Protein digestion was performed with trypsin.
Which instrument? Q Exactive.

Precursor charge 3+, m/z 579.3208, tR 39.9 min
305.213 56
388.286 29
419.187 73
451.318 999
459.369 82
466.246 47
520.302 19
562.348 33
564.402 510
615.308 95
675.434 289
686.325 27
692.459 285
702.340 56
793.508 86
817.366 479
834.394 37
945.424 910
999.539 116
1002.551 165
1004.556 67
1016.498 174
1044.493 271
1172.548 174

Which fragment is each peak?
305.21  cleaved tag
419.19  b3
451.32  y1
564.40  y2
615.31  b5
675.43  y3-NH3
692.46  y3
702.34  b6
817.37  b7
945.42  b8
1016.50  a9
1044.49  b9
1172.55  b10

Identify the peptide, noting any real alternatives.
1. MMRPVSDQVQIK(tmtpro) (99%)

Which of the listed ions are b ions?
b3, b5, b6, b7, b8, b9 and b10.

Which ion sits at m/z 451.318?
Assignment for m/z 451.318: y1, i.e. the last residue (K), charge 1+.